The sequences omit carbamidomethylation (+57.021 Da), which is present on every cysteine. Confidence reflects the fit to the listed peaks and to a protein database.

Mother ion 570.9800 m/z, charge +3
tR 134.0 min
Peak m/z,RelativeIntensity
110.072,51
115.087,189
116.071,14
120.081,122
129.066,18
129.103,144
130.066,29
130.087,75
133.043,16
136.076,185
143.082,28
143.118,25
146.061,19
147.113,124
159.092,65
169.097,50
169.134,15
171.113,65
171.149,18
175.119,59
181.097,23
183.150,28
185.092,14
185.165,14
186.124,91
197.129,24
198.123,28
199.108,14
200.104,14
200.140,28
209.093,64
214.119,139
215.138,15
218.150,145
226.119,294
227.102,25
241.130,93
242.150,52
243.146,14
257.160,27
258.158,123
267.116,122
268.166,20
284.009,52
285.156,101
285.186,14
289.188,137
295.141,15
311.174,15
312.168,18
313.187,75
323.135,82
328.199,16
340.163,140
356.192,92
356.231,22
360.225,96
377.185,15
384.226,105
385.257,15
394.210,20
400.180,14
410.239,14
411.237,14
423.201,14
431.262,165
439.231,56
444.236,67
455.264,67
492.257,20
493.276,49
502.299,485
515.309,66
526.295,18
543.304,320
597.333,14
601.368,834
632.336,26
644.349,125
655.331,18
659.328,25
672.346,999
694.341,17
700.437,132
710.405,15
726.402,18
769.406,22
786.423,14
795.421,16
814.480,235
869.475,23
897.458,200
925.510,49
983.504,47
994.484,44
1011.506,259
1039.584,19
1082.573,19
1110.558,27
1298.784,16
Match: TRWVEPQNVVAAAAAK
Probability correct: 99%
PTMs: none | Calculated monoisotopic mass: 1709.9213 Da | Precursor mass error: -1.8 ppm | Intensity explained: 79% | Cleavages seen: 14 of 15 | Observed mass: 1709.918 Da | Residues the ladder does not order: T1-R2
Identified fragments: {"672.346": "b5", "601.368": "y7", "502.299": "y6", "543.304": "b4", "226.119": "internal PQ", "1011.506": "b8", "814.480": "y9", "897.458": "b7", "115.087": "internal AA-CO", "431.262": "y5", "218.150": "y2", "129.103": "y1-H2O", "340.163": "internal PQN", "214.119": "internal NV", "289.188": "y3", "700.437": "y8", "644.349": "a5", "147.113": "y1", "258.158": "b2", "384.226": "internal NVVA", "285.156": "internal AAAA", "360.225": "y4", "241.130": "b2-NH3", "186.124": "internal NV-CO", "130.087": "y1-NH3", "313.187": "internal NVV", "444.236": "b3", "515.309": "a4", "171.113": "internal VA", "159.092": "immonium W", "209.093": "internal EP-H2O", "439.231": "internal PQNV", "242.150": "internal VAA", "925.510": "y10-NH3", "983.504": "a8", "994.484": "b8-NH3", "198.123": "internal PQ-CO", "143.082": "internal AA", "200.140": "y2-H2O", "143.118": "internal VA-CO", "227.102": "internal EP", "769.406": "b6", "1039.584": "y11", "199.108": "internal EP-CO"}

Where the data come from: The origin of the sample is Homo sapiens. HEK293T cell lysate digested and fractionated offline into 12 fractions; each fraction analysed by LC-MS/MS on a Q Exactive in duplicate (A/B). The sample: strain: HEK293T; material: cells; method: Q Exactive, data-dependent MS/MS. Peptides were produced with trypsin as the protease. Ion dissociation was performed by HCD.